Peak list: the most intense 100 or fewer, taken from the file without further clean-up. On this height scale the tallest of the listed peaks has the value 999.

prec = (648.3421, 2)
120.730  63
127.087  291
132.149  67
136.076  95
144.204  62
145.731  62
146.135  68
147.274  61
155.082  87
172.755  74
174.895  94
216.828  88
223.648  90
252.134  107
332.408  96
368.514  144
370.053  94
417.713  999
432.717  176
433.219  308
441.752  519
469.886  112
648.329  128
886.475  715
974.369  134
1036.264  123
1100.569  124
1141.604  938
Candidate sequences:
  GPPVISNQMAGPK: 60%
Peak labels: 1141.604: y11, 127.087: a2, 252.134: b3, 155.082: b2

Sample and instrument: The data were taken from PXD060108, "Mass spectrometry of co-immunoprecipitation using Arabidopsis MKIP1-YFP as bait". This one is from Arabidopsis thaliana. Sample conditions: strain: Col-0; extract: anti-YFP co-immunoprecipitate. Enzyme: trypsin. Acquisition instrument: Q Exactive. Multiply charged fragments may be listed at their singly charged m/z, since the data were charge-deconvoluted.